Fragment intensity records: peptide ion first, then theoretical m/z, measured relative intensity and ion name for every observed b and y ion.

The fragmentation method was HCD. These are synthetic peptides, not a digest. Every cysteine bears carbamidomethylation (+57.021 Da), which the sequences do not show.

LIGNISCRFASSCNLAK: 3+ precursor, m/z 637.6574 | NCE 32
147.113 80 "y1"
218.150 100 "y2"
227.175 100 "b2"
284.197 20 "b3"
331.234 30 "y3"
398.240 20 "b4"
445.277 20 "y4"
605.308 20 "y5"
657.308 30 "y11++"
692.340 30 "y6"
700.824 180 "y12++"
757.366 70 "y13++"
779.372 40 "y7"
814.388 70 "y14++"
842.898 999 "y15++"
850.409 20 "y8"
899.440 150 "y16++"
997.477 10 "y9"

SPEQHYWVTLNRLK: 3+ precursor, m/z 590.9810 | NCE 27
147.113 555 "y1"
185.092 222 "b2"
372.740 333 "y6++"
422.274 222 "y7++"
464.701 444 "b7++"
514.235 333 "b8++"
530.341 333 "y4"
596.846 111 "y9++"
643.425 444 "y5"
665.375 222 "y10++"
729.404 333 "y11++"
742.315 333 "b6"
744.473 999 "y6"
793.926 666 "y12++"
812.915 111 "b13++"
842.452 222 "y13++"
843.541 333 "y7"
928.395 222 "b7"

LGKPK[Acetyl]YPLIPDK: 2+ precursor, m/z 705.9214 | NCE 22
147.113 90 "y1"
299.208 230 "b3"
359.193 999 "y3"
472.277 30 "y4"
556.821 270 "y9++"
566.366 30 "b5"
620.869 190 "y10++"
649.379 80 "y11++"
682.413 130 "y6"
729.429 90 "b6"
845.477 30 "y7"
939.566 80 "b8"
1052.650 919 "b9"
1112.635 769 "y9"

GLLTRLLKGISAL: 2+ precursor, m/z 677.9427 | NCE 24
132.102 160 "y1"
171.113 140 "b2"
203.139 110 "y2"
284.197 150 "b3"
290.171 350 "y3"
403.255 50 "y4"
460.277 340 "y5"
476.819 180 "b9++"
533.361 999 "b10++"
541.346 140 "b5"
576.877 430 "b11++"
588.372 370 "y6"
592.890 90 "y11++"
612.395 879 "b12++"
654.430 120 "b6"
767.514 879 "b7"
895.609 819 "b8"
952.630 90 "b9"
1065.714 310 "b10"

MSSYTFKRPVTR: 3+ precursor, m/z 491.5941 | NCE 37
175.119 270 "y1"
219.080 70 "b2"
276.167 60 "y2"
314.698 20 "y5++"
378.746 40 "y6++"
452.280 90 "y7++"
472.288 270 "y4"
502.804 240 "y8++"
584.335 210 "y9++"
627.851 529 "y10++"
671.367 999 "y11++"

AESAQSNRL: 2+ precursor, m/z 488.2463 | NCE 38
201.087 529 "b2"
288.119 80 "b3"
402.246 140 "y3"
489.278 509 "y4"
617.337 490 "y5"
688.374 330 "y6"
775.406 999 "y7"

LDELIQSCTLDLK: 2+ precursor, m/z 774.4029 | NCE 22
147.113 88 "y1"
229.118 140 "b2"
260.197 123 "y2"
358.161 386 "b3"
375.224 140 "y3"
471.245 614 "b4"
488.308 35 "y4"
539.284 35 "y9++"
584.329 386 "b5"
589.356 70 "y5"
595.826 18 "y10++"
660.347 140 "y11++"
712.388 175 "b6"
717.861 18 "y12++"
749.386 158 "y6"
799.420 53 "b7"
836.418 561 "y7"
959.450 18 "b8"
964.477 999 "y8"
1060.498 35 "b9"
1077.561 526 "y9"
1173.582 53 "b10"
1190.645 140 "y10"
1288.609 88 "b11"
1319.688 53 "y11"
1401.693 35 "b12"
1434.714 18 "y12"

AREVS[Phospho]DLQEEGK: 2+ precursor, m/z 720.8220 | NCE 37
147.113 340 "y1"
204.134 999 "y2"
228.146 90 "b2"
333.177 280 "y3"
357.188 190 "b3"
369.645 70 "b6++"
456.257 140 "b4"
462.219 250 "y4"
590.278 140 "y5"
703.362 200 "y6"
738.282 170 "b6"
979.424 110 "b8"

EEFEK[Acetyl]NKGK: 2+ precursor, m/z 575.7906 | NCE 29
147.113 220 "y1"
204.134 330 "y2"
259.092 290 "b2"
332.229 60 "y3"
446.272 210 "y4"
446.748 999 "y7++"
511.269 300 "y8++"
616.378 350 "y5"
745.420 380 "y6"
892.489 609 "y7"
1004.468 60 "b8"
1021.531 80 "y8"

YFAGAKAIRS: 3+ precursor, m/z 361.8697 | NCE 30
262.151 80 "y2"
287.687 210 "y5++"
311.139 40 "b2"
323.206 150 "y6++"
351.716 619 "y7++"
375.235 210 "y3"
387.235 999 "y8++"
446.272 979 "y4"
460.769 519 "y9++"
574.367 370 "y5"
645.404 140 "y6"
702.426 569 "y7"
773.463 160 "y8"

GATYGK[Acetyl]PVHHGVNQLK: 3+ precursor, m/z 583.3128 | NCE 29
129.066 50 "b2"
147.113 50 "y1"
230.114 100 "b3"
398.227 50 "y7++"
466.757 50 "y8++"
502.298 10 "y4"
564.817 390 "y10++"
574.286 30 "b11++"
649.870 130 "y11++"
658.388 60 "y6"
678.381 999 "y12++"
759.912 470 "y13++"
795.447 70 "y7"
810.436 150 "y14++"
932.506 60 "y8"
1128.627 140 "y10"